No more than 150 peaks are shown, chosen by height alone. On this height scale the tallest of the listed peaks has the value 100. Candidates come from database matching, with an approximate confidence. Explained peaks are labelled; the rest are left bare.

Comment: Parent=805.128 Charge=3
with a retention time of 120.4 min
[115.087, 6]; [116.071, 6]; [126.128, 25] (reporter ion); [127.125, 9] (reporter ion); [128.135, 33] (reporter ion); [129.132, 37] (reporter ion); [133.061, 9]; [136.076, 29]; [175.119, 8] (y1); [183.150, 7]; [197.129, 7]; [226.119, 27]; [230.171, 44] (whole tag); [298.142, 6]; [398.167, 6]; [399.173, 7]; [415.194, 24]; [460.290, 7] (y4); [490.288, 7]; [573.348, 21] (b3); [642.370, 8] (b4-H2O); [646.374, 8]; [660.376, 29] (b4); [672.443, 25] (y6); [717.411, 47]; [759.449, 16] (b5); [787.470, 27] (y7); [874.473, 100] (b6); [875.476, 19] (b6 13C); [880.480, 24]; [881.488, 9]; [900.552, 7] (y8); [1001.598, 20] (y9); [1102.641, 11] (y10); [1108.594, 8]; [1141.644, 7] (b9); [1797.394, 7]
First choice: (tmt)-TLESVDPLGGLTTIDVLTAIR (prob. 0.99)
Elemental formula: C104[13C]4H186N25[15N]O35; Intensity explained: 65%; Bond coverage: 12 of 20; Protein match: Dynamin-1-like protein (dnm1l, Q7SXN5); Location: 376-396; Species: Danio rerio; Stretches of unproven order: T1-E3, P7-G9, G10-L11, V16-L17, T18-I20

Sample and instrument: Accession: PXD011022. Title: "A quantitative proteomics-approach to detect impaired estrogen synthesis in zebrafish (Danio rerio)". Organism: Danio rerio. The sample: material: testis; time: 21 days exposure. Protein cleavage by trypsin. Data acquired on Q Exactive.